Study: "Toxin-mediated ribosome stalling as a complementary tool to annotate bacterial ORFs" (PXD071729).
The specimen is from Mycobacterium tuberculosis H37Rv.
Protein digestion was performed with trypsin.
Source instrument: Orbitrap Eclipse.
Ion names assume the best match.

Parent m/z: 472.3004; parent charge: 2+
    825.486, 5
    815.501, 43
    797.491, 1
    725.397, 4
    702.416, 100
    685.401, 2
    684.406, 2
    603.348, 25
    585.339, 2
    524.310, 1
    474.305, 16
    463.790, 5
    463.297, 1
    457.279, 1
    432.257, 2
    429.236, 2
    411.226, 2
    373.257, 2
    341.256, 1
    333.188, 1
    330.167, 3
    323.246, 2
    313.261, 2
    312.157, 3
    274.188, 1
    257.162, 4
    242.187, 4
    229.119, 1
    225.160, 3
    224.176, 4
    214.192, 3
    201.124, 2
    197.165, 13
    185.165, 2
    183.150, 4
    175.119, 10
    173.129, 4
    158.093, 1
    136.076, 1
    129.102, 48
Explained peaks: y1 at 175.12, y2 at 274.19, y3 at 373.26, y4 at 474.31, y5 at 603.35, y6 at 702.42, y7 at 815.50, b2 at 242.19, b3 at 341.26, y1-NH3 at 158.09, y2-NH3 at 257.16, y4-NH3 at 457.28, y5-H2O at 585.34, y6-H2O at 684.41, y7-H2O at 797.49, b2-H2O at 224.18, b2-NH3 at 225.16, b3-H2O at 323.25, a2 at 214.19, a3 at 313.26, p-H2O²⁺ at 463.30, p-NH3²⁺ at 463.79, TV-CO internal at 173.13, TV internal at 201.12, VE internal at 229.12, VET-H2O internal at 312.16, VET internal at 330.17, VETV internal at 429.24
Call: KIVETVVR [0.99]
Modified residues: none; Formula: C42H78N12O12; Monoisotopic mass: 942.5862 Da; Bond coverage: 7 of 7; Organism: Mycobacterium tuberculosis; Precursor neutral mass: 942.586 Da; Order not fixed by the main ion series: none